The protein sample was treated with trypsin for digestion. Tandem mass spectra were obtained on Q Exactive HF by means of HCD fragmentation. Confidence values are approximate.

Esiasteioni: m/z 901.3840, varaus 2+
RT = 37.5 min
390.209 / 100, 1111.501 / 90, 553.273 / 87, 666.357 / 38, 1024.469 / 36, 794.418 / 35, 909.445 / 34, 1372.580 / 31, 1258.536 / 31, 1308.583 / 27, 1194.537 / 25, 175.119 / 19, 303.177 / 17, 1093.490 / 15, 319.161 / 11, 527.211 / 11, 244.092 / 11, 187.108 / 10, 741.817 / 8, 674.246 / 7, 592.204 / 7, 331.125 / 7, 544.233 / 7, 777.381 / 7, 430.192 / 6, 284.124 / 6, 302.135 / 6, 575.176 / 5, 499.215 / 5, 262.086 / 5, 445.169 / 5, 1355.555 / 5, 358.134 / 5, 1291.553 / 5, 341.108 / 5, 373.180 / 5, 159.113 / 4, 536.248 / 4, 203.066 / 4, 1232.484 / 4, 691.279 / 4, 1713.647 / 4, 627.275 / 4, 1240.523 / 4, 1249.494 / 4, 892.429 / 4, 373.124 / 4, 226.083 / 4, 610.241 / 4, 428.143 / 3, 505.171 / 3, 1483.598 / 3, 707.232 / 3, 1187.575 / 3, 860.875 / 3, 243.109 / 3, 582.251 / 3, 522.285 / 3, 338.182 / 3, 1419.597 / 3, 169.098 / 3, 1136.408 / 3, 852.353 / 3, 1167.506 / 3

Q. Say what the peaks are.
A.
y1	175.119
y2	303.177
y3	390.209
y4	553.273
y5	666.357
y6	794.418
y7	909.445
y8	1024.469
y9	1111.501
y10	1258.536
y11	1372.580
b2	187.108
b3	302.135
b4	430.192
b5	544.233
b10	1136.408
b11	1249.494
y3-NH3	373.180
y4-NH3	536.248
y6-NH3	777.381
y9-H2O	1093.490
y10-CH4SO	1194.537
y10-H2O	1240.523
y11-CH4SO	1308.583
y11-NH3	1355.555
y12-NH3	1483.598
y12-H2O²⁺	741.817
b2-H2O	169.098
b3-H2O	284.124
b5-NH3	527.211
b6-CH4SO	627.275
b6-NH3	674.246
b11-NH3	1232.484
a2	159.113
int SD	203.066
int QN	243.109
int DQ	244.092
int NM[+15.9949]	262.086
int SDQ	331.125
int DQN	358.134
int SDQN	445.169
int DQNM[+15.9949]	505.171

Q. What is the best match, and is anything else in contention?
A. {"VSDQNM[+15.9949]SDDQLYSQR": 0.99}

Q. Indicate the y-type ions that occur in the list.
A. y1, y2, y3, y4, y5, y6, y7, y8, y9, y10 and y11.

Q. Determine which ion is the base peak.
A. You are looking at y3 at m/z 390.209, which corresponds to the last 3 residues (SQR), charge 1+.

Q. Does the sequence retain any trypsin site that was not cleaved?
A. Missed sites: 0.